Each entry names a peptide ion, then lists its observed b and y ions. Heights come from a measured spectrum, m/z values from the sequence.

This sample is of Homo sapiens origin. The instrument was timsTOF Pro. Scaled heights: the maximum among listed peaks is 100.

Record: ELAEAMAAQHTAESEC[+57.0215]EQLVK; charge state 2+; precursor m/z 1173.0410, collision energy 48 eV
314.171 (rel. int. 51) b3
359.265 (rel. int. 90) y3
443.214 (rel. int. 92) b4
487.324 (rel. int. 98) y4
514.251 (rel. int. 39) b5
616.366 (rel. int. 45) y5
645.291 (rel. int. 47) b6
716.328 (rel. int. 73) b7
776.397 (rel. int. 20) y6
787.365 (rel. int. 100) b8
905.440 (rel. int. 20) y7
992.472 (rel. int. 90) y8
1052.483 (rel. int. 76) b10
1293.599 (rel. int. 57) y11
1430.658 (rel. int. 51) y12
1558.717 (rel. int. 53) y13

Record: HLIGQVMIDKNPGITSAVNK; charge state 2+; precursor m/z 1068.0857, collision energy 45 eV
364.234 (rel. int. 55) b3
518.293 (rel. int. 50) y5
549.314 (rel. int. 93) b5
619.341 (rel. int. 35) y6
648.383 (rel. int. 39) b6
779.423 (rel. int. 75) b7
789.446 (rel. int. 70) y8
886.499 (rel. int. 35) y9
892.507 (rel. int. 100) b8
1007.534 (rel. int. 24) b9
1128.637 (rel. int. 29) y11
1243.664 (rel. int. 25) y12

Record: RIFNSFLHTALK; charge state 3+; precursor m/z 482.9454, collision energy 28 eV
260.197 (rel. int. 10) y2
331.234 (rel. int. 37) y3
415.250 (rel. int. 54) y7^2+
417.261 (rel. int. 61) b3
432.282 (rel. int. 60) y4
508.277 (rel. int. 80) b8^2+
531.304 (rel. int. 38) b4
558.801 (rel. int. 19) b9^2+
569.341 (rel. int. 35) y5
594.320 (rel. int. 100) b10^2+
618.336 (rel. int. 69) b5
682.425 (rel. int. 20) y6
765.404 (rel. int. 9) b6
829.493 (rel. int. 9) y7
878.488 (rel. int. 42) b7
1015.547 (rel. int. 45) b8
1030.568 (rel. int. 21) y9

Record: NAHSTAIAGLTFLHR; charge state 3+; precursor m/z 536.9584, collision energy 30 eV
312.178 (rel. int. 20) y2
323.146 (rel. int. 24) b3
337.193 (rel. int. 20) y5^2+
393.735 (rel. int. 20) y6^2+
410.178 (rel. int. 38) b4
422.245 (rel. int. 16) y7^2+
425.262 (rel. int. 75) y3
457.764 (rel. int. 24) y8^2+
511.226 (rel. int. 38) b5
519.272 (rel. int. 17) b11^2+
572.330 (rel. int. 69) y4
582.263 (rel. int. 66) b6
600.348 (rel. int. 26) y11^2+
649.349 (rel. int. 19) b13^2+
673.378 (rel. int. 100) y5
695.347 (rel. int. 24) b7
712.394 (rel. int. 5) y13^2+
766.384 (rel. int. 10) b8
786.462 (rel. int. 22) y6
823.406 (rel. int. 56) b9
843.484 (rel. int. 55) y7
914.521 (rel. int. 28) y8
936.490 (rel. int. 17) b10
1027.605 (rel. int. 9) y9
1098.642 (rel. int. 5) y10

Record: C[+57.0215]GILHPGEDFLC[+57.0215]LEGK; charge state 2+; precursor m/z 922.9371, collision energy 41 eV
204.134 (rel. int. 40) y2
331.143 (rel. int. 31) b3
333.177 (rel. int. 30) y3
444.228 (rel. int. 54) b4
446.261 (rel. int. 63) y4
581.286 (rel. int. 100) b5
606.292 (rel. int. 12) y5
719.376 (rel. int. 45) y6
979.430 (rel. int. 42) b9
981.471 (rel. int. 12) y8
1110.514 (rel. int. 74) y9
1126.499 (rel. int. 12) b10
1167.535 (rel. int. 67) y10
1264.588 (rel. int. 12) y11

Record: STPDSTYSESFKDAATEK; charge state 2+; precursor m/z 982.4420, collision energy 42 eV
276.155 (rel. int. 41) y2
488.199 (rel. int. 27) b5
519.277 (rel. int. 48) y5
634.304 (rel. int. 73) y6
752.310 (rel. int. 22) b7
762.399 (rel. int. 100) y7
839.342 (rel. int. 48) b8
909.468 (rel. int. 43) y8

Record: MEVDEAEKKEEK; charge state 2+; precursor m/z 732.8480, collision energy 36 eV
261.090 (rel. int. 20) b2
533.293 (rel. int. 100) y4
861.468 (rel. int. 100) y7
990.510 (rel. int. 77) y8
1060.498 (rel. int. 100) b9
1105.537 (rel. int. 89) y9
1204.606 (rel. int. 16) y10

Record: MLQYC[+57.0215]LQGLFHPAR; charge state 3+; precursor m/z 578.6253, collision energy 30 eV
240.638 (rel. int. 54) y4^2+
343.209 (rel. int. 100) y3
373.190 (rel. int. 30) b3
480.268 (rel. int. 36) y4
599.811 (rel. int. 92) y10^2+
627.336 (rel. int. 50) y5
740.420 (rel. int. 68) y6
797.442 (rel. int. 73) y7
925.500 (rel. int. 73) y8
1038.584 (rel. int. 61) y9

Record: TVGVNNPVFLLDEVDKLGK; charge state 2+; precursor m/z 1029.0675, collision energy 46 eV
258.145 (rel. int. 100) b3
585.299 (rel. int. 23) b6
659.409 (rel. int. 65) y6
682.352 (rel. int. 95) b7
781.420 (rel. int. 77) b8
788.451 (rel. int. 56) y7
1129.646 (rel. int. 81) y10